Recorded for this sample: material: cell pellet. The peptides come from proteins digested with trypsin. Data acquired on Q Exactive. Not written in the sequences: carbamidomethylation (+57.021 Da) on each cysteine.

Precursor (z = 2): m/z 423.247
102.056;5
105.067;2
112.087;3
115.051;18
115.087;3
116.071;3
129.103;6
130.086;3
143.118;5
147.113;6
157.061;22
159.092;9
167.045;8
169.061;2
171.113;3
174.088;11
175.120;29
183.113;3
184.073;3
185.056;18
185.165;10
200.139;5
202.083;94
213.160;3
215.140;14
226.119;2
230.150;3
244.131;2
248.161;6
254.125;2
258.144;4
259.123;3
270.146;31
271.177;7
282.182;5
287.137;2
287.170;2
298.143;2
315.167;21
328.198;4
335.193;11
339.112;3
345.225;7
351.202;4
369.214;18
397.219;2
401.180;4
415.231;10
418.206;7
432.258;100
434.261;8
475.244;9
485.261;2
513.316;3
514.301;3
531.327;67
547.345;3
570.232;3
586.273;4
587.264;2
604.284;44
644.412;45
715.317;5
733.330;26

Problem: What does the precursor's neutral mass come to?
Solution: By the relation M = (m/z − 1.00728) × 2, M is 844.479 Da.

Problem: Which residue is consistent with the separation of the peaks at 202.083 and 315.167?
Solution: Subtraction gives 113.084, which matches the residue mass of leucine or isoleucine (L/I) (113.084).

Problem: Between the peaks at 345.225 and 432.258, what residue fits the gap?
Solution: The difference is 87.033, which corresponds to serine (S), residue mass 87.032.

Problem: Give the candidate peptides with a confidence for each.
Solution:
- SNLVSGIR - 0.99

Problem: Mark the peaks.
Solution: 175.120 is y1; 345.225 is y3; 432.258 is y4; 531.327 is y5; 644.412 is y6; 202.083 is b2; 315.167 is b3; 271.177 is y2-17; 328.198 is y3-17; 415.231 is y4-17; 513.316 is y5-18; 514.301 is y5-17; 184.073 is b2-18; 185.056 is b2-17; 298.143 is b3-17; 174.088 is a2; 287.170 is a3; 143.118 is int GI-28; 171.113 is int GI; 185.165 is int LV-28; 213.160 is int LV; 226.119 is int VSG-18; 244.131 is int VSG; 258.144 is int SGI; 112.087 is imm(R-17)

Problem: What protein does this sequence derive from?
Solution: Xanthine/uracil/vitamin C permease (HMPREF9195_01870, A0AA87NPQ9, Treponema medium), residues 314 to 321.

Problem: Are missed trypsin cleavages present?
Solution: The peptide contains none.

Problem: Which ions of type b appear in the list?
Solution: b2 and b3.